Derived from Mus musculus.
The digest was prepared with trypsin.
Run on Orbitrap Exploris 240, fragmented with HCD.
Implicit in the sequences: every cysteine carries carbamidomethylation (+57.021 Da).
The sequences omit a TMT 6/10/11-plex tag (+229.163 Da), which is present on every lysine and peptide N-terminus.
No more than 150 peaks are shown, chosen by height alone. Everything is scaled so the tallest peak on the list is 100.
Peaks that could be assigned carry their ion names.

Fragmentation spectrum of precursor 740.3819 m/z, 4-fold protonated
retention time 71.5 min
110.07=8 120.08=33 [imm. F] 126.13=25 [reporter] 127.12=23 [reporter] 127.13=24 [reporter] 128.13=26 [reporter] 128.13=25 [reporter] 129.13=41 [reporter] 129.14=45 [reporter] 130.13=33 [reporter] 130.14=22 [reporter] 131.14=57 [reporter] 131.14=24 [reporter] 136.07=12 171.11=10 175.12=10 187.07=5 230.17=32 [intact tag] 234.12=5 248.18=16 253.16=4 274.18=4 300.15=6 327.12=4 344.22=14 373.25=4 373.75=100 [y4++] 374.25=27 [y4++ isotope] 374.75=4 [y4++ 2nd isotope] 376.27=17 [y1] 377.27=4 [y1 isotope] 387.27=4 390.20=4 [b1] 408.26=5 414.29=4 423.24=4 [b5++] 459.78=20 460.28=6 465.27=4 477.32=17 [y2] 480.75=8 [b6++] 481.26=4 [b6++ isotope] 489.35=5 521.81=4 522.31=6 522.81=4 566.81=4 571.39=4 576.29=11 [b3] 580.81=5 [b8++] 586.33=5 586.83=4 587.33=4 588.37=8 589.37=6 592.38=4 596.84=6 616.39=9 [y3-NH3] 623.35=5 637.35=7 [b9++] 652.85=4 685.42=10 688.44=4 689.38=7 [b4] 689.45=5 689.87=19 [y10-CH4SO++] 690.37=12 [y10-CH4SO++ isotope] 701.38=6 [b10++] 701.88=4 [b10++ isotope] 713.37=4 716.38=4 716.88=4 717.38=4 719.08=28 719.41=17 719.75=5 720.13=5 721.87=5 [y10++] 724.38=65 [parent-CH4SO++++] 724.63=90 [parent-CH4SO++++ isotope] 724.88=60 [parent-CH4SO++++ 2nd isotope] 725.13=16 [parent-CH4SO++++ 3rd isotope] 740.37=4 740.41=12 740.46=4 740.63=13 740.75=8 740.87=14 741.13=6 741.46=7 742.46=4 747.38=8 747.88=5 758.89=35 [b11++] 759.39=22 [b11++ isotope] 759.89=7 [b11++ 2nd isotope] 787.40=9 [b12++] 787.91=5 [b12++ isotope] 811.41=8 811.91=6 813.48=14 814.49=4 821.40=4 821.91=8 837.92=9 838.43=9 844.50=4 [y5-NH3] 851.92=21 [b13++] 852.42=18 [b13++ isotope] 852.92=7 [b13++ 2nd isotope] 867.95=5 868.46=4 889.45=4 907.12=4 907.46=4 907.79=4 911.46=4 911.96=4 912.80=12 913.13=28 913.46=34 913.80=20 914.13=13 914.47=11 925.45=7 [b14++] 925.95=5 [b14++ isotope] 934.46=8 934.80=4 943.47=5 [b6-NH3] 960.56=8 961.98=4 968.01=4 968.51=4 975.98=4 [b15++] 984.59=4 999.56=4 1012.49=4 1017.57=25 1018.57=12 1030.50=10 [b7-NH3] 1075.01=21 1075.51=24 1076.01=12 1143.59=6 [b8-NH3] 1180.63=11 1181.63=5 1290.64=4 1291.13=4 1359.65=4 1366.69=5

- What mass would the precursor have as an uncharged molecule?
  The neutral mass is 2957.498 Da, from (m/z − 1.00728) × 4.

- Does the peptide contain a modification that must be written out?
  Yes, as follows: oxidation on M16.

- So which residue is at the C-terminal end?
  That is lysine (K).

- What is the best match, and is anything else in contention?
  CSVIRDSLLQDGEFTM[Oxidation]DLRTK (prob. 99%)

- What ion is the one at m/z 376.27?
  Assignment for m/z 376.27: y1, i.e. the last residue (K), charge 1+.